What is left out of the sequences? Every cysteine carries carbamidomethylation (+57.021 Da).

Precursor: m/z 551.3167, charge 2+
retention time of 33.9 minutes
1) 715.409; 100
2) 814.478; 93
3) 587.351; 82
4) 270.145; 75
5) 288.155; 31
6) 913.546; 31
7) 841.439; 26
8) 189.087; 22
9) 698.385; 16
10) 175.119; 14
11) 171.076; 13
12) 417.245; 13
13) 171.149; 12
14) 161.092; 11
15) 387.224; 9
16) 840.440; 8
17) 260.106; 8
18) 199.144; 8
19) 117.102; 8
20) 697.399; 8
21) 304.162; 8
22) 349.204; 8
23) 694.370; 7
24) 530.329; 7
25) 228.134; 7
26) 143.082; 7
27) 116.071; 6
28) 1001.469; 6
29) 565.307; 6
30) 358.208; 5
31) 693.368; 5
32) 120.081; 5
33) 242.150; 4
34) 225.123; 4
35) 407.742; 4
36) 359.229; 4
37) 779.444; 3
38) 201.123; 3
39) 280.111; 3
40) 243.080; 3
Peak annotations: y_1 +R = 175.119; y_2 +E = 304.162; y_3 +I = 417.245; y_4 +I = 530.329; y_5 +G = 587.351; y_6 +Q = 715.409; y_6^2+ = 358.208; y_7 +V = 814.478; y_7^2+ = 407.742; y_8 +V = 913.546; b_2 +ST = 189.087; b_3 +V = 288.155; b_4 +V = 387.224; y_6-H2O = 697.399; y_6-NH3 = 698.385; y_6-H2O^2+ = 349.204; b_2-H2O = 171.076; b_3-H2O = 270.145; a_2 = 161.092; a_4 = 359.229; internal VV-CO = 171.149; internal VV = 199.144; internal TV = 201.123; internal VQ = 228.134
Peptide: STVVQGIIER
Estimated confidence: confident
Calculated mass: 1100.6190 Da
Order not shown by the fragments: S1-T2

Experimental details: Experimental condition: run type: standard. MS/MS fragmentation: HCD. Origin: chemical peptide synthesis.